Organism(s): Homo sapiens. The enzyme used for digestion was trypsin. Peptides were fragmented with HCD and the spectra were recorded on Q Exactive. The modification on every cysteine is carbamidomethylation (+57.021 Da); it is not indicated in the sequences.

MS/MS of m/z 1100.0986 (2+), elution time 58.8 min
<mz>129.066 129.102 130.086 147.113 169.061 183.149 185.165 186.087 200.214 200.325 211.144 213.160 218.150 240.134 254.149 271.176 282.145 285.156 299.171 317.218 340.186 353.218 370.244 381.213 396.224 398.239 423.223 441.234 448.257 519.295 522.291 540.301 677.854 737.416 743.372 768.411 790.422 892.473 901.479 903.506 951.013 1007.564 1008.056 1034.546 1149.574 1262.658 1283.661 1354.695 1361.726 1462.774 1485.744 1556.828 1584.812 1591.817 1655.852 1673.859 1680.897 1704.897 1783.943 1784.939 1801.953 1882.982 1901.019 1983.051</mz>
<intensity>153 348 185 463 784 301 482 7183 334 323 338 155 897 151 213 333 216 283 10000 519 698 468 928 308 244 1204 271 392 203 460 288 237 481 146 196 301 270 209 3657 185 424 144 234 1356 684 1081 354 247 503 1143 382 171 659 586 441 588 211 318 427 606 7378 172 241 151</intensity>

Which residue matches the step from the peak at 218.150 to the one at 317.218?
The separation is 99.068, consistent with valine (V) at residue mass 99.068.

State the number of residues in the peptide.
Residues: 20.

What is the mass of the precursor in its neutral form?
In daltons, 2198.183, from (m/z − 1.00728) × 2.

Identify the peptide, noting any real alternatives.
GQLVPLETVLDMLRDAMVAK (confidence 99%)

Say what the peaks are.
[(299.171, "b3"), (1801.953, "y16"), (186.087, "b2"), (901.479, "y16++"), (1034.546, "y9"), (398.239, "b4"), (1462.774, "y13"), (1262.658, "y11"), (370.244, "a4"), (218.150, "y2"), (169.061, "b2-NH3"), (340.186, "int PLE"), (1149.574, "y10"), (1784.939, "y16-NH3"), (1591.817, "y14"), (317.218, "y3"), (1361.726, "y12"), (185.165, "int LV-CO"), (147.113, "y1"), (519.295, "y5"), (1783.943, "y16-H2O"), (951.013, "y17++"), (441.234, "int PLET"), (129.102, "y1-H2O"), (211.144, "int PL"), (271.176, "a3"), (1704.897, "y15"), (381.213, "b4-NH3"), (183.149, "int PL-CO"), (790.422, "y7"), (1901.019, "y17"), (540.301, "int PLETV"), (282.145, "b3-NH3"), (1680.897, "b15"), (892.473, "y16-H2O++"), (448.257, "y4"), (130.086, "y1-NH3"), (903.506, "y8"), (1882.982, "b17"), (213.160, "int LV"), (737.416, "b7"), (1007.564, "y18++")]

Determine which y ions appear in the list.
y1, y2, y3, y4, y5, y7, y8, y9, y10, y11, y12, y13, y14, y15, y16, y17 and y18.

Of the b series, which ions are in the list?
b2, b3, b4, b7, b15 and b17.